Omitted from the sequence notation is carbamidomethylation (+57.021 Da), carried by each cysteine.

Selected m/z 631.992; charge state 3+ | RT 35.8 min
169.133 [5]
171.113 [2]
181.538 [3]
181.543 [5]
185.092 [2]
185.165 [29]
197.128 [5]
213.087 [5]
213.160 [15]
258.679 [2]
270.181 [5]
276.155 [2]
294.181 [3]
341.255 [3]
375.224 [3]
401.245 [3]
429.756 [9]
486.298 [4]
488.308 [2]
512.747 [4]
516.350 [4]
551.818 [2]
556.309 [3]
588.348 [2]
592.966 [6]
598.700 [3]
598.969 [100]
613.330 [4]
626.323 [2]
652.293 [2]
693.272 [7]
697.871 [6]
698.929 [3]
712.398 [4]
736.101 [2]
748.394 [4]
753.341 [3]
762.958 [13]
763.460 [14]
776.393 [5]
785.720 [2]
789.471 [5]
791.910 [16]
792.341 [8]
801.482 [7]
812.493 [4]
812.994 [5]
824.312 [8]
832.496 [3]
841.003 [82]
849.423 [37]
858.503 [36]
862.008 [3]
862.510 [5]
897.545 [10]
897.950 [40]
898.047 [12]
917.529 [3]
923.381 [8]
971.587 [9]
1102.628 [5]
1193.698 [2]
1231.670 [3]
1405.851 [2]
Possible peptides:
  VPDSTYEMIGGLDKQIK	confident, 99%
Chemical formula: C83H136N20O28S
Calculated mass: 1892.9554 Da
Share of listed intensity explained: 52%
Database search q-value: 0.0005
Protein match: 26S proteasome regulatory subunit 8 (PSMC5, P62195)
Protein positions: 143-159
Organism: Homo sapiens
Precursor neutral mass: 1892.954 Da
Residues whose order the peaks leave open: G11-D13, K14-K17
Ions assigned:
516.350: y4
258.679: y4++
801.482: y7
401.245: y7++
858.503: y8
429.756: y8++
971.587: y9
486.298: y9++
1102.628: y10
551.818: y10++
1231.670: y11
697.871: y12++
748.394: y13++
791.910: y14++
849.423: y15++
897.950: y16++
598.969: y16+++
197.128: b2
792.341: b7
923.381: b8
169.133: a2
693.272: int. PDSTYE

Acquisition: The sample under study is from Homo sapiens. Recorded for this sample: treatment: in situ SDA crosslinking with UV; fraction: SEC fraction 7. Enzymatic digestion was performed using trypsin. Tandem mass spectra were obtained on Orbitrap Eclipse.